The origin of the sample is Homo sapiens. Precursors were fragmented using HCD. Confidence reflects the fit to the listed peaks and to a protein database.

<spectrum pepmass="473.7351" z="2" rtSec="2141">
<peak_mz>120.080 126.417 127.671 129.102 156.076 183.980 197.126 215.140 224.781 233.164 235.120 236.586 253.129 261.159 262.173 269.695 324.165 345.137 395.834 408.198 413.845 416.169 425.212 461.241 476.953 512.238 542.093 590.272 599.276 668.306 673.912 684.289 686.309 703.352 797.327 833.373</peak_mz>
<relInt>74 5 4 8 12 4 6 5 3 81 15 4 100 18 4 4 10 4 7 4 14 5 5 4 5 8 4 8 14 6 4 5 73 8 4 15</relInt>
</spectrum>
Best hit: LFSSSTAPH
Reliability: secure
Modified residues: none
Formula: C42H63N11O14
Monoisotopic mass: 945.4556 Da
Protein: DNA damage-binding protein 1 (DDB1, Q16531)
Position in protein: 770-778
Precursor neutral mass: 945.456 Da
Residues the ladder does not order: none
Interpreted peaks:
y1	156.076
y2	253.129
y3	324.165
y4	425.212
y6	599.276
y7	686.309
y8	833.373
b2	261.159
y2-H2O	235.120
a2	233.164
imm F	120.080